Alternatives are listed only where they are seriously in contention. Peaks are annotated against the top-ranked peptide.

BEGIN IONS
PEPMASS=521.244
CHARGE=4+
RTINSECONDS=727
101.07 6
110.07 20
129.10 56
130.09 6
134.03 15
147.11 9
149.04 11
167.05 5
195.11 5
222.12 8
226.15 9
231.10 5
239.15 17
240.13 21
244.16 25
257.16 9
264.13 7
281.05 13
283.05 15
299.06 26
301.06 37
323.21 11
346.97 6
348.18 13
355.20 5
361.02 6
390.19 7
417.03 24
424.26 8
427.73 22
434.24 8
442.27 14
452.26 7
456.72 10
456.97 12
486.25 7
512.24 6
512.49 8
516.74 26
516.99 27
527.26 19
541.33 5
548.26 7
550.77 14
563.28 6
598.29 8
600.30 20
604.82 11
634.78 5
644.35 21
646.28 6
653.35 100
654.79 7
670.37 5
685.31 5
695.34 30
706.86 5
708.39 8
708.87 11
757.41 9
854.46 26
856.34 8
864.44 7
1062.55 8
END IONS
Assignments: 147.11 (y1 +K); 527.26 (y4 +HQD); 264.13 (y4++); 598.29 (y5 +A); 695.34 (y6 +P); 348.18 (y6++); 456.72 (y16++++); 129.10 (y1-H2O); 130.09 (y1-NH3); 634.78 (y11-NH3++); 685.31 (b12-H2O++); 231.10 (a2); 516.74 (precursor-H2O++++); 516.99 (precursor-NH3++++); 101.07 (imm. Q); 110.07 (imm. H); 456.97 (y16++++ isotope)
Peptide candidates:
* EEHSSKVQ(deam)TSLC(cam)PAHQDK (confidence 75%)
* another sequence or form (confidence 25%)

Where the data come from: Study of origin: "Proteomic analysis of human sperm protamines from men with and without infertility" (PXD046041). Taxonomy: Homo sapiens. Sample conditions: material: sperm; extract: acid-extracted protamines, gel bands of protamine 1 and 2. The digesting enzyme was trypsin. Instrument used: Orbitrap Fusion Lumos.